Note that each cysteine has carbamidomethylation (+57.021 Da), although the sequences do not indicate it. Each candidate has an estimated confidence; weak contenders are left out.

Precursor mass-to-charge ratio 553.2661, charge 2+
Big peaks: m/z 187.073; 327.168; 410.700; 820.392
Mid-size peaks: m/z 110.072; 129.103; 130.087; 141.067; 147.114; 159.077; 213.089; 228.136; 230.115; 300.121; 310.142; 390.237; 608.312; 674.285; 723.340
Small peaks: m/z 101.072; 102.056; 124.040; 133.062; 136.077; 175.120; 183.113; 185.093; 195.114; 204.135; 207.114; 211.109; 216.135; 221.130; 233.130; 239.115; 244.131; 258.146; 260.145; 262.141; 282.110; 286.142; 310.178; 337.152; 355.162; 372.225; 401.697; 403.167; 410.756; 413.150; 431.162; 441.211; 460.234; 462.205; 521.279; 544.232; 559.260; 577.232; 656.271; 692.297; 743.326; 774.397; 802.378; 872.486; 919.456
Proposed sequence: GEVPDSMKDK - 99%
Elemental formula: C45H76N12O18S
Monoisotopic mass: 1104.5121 Da
Mass error: +5.0 ppm
Cleavages seen: 8 of 9
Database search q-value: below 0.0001
Source protein: Heat shock protein 78, mitochondrial (HSP78, Q96UX5)
Marked peaks:
mz,ion
147.114,y1
262.141,y2
390.237,y3
521.279,y4
608.312,y5
723.340,y6
820.392,y7
410.700,y7^2+
919.456,y8
460.234,y8^2+
187.073,b2
286.142,b3
129.103,y1-H2O
130.087,y1-NH3
244.131,y2-H2O
372.225,y3-H2O
802.378,y7-H2O
401.697,y7-H2O^2+
159.077,a2
258.146,a3
185.093,PD-CO internal
213.089,PD internal
260.145,MK internal
282.110,PDS-H2O internal
300.121,PDS internal
431.162,PDSM internal
462.205,DSMK internal
559.260,PDSMK internal
674.285,PDSMKD internal
102.056,Imm-E

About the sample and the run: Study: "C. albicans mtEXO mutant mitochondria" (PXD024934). The sample was prepared from Candida albicans. For digestion, trypsin was used. Instrument: LTQ Orbitrap Elite; fragmentation: HCD.